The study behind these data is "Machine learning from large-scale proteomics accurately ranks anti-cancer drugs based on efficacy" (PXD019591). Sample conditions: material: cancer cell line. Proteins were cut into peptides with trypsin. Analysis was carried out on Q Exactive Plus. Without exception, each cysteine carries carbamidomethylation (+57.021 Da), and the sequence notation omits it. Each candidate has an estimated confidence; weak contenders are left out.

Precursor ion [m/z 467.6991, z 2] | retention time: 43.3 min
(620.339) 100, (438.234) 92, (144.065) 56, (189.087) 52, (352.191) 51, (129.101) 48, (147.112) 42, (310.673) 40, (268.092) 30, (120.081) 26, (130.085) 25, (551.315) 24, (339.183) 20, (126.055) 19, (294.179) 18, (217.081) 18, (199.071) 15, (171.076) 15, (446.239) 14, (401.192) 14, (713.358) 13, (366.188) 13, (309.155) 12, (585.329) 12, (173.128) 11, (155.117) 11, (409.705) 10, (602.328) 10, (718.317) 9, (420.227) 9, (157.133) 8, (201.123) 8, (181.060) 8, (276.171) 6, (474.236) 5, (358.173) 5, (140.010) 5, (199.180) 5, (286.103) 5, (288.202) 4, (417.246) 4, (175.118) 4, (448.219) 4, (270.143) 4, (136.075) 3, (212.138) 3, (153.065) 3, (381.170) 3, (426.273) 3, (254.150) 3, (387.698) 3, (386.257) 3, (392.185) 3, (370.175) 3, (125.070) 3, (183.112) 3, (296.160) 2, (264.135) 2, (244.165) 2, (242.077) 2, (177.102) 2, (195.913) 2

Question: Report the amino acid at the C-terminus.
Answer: K = lysine.

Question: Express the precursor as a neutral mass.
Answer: Evaluating 2 × (m/z − 1.00728) gives 933.384 Da.

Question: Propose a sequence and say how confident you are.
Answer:
#1 DTS[Phospho]LSGFK 0.99

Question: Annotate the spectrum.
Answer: 147.112 (y1); 294.179 (y2); 438.234 (y4); 551.315 (y5); 718.317 (y6); 217.081 (b2); 129.101 (y1-H2O); 130.085 (y1-NH3); 276.171 (y2-H2O); 420.227 (y4-H2O); 620.339 (y6-H3PO4); 310.673 (y6-H3PO4(2+)); 199.071 (b2-H2O); 286.103 (b3-H3PO4); 189.087 (a2); 173.128 (LS-CO internal); 183.112 (LS-H2O internal); 201.123 (LS internal); 120.081 (immonium F)

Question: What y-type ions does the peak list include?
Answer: y1, y2, y4, y5 and y6.